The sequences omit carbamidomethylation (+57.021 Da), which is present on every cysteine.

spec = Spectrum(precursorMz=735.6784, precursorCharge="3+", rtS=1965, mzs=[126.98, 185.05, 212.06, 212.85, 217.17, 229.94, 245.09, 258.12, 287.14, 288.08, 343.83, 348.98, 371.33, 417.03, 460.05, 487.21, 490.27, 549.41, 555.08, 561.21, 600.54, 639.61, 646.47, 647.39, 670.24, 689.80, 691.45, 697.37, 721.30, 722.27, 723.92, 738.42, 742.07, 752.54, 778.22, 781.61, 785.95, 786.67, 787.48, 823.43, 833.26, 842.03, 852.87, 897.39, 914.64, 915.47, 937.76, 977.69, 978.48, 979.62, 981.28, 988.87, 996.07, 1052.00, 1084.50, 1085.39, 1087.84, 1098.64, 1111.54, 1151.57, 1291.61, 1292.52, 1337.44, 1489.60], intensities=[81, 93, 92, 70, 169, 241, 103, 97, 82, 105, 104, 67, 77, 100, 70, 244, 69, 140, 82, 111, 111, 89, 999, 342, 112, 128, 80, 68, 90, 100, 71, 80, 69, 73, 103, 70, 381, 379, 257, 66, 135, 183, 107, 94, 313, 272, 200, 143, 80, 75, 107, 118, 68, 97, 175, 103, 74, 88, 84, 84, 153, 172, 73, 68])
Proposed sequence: DESGGGGGPTVPPHQEAASGELR (confidence 90%)
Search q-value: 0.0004
Protein: 7SK snRNA methylphosphate capping enzyme (MEPCE, Q7L2J0)
Position in protein: 22-44
Taxon: Homo sapiens
Fragment assignments: 217.17 a2, 245.09 b2, 288.08 y2, 417.03 y3 or y8^2, 549.41 y10^2 or y16^3, 555.08 b13^2, 561.21 y5, 646.47 y12^2, 778.22 b17-H2O^2, 785.95 y15-H2O^2, 914.64 b11, 937.76 y20^2, 981.28 y21^2, 1291.61 y12

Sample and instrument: The origin of the sample is Homo sapiens. Digestion of the proteins employed trypsin. The spectra come from Orbitrap Eclipse, and fragmentation was by HCD. Fragment tolerance: 0.5 m/z.